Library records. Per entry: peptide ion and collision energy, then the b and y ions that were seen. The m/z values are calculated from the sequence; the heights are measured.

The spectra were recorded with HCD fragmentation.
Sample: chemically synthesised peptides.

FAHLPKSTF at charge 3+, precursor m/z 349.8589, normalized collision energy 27
166.09 679 y1
178.59 60 b3^2
267.13 60 y2
290.16 90 y5^2
356.17 999 b3
415.23 200 y7^2
441.75 80 b8^2
450.75 380 y8^2
469.26 260 b4
482.26 190 y4
579.31 629 y5
692.40 290 y6
694.40 50 b6

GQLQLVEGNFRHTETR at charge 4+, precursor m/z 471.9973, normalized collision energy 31
175.12 40 y1
186.09 370 b2
276.17 220 y2
299.17 80 b3
354.18 10 y8^3
373.19 20 y9^3
405.21 10 y3
416.20 20 y10^3
427.23 20 b4
449.23 60 y11^3
473.75 20 y7^2
486.92 30 y12^3
506.26 50 y4
530.77 50 y8^2
540.31 30 b5
559.28 480 y9^2
623.80 999 y10^2
643.32 50 y5
673.33 619 y11^2
729.88 719 y12^2
793.91 80 y13^2

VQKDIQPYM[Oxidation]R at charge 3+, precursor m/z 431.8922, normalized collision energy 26
175.12 40 y1
228.13 80 b2
291.64 170 y4^2
292.67 20 b5^2
322.15 30 y2
356.70 50 b6^2
405.23 300 b7^2
471.26 50 b4
533.77 160 y8^2
582.27 999 y4
584.34 160 b5
597.80 100 y9^2
710.33 30 y5
712.40 30 b6
938.44 30 y7

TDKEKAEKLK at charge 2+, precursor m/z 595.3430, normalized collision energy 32
147.11 609 y1
217.08 110 b2
260.20 250 y2
345.18 150 b3
388.29 190 y3
474.22 350 b4
487.31 999 y8^2
522.29 330 b9^2
544.82 170 y9^2
588.37 460 y5
602.31 150 b5
716.47 420 y6
802.39 150 b7
845.51 569 y7
930.49 200 b8
973.60 150 y8
1043.57 320 b9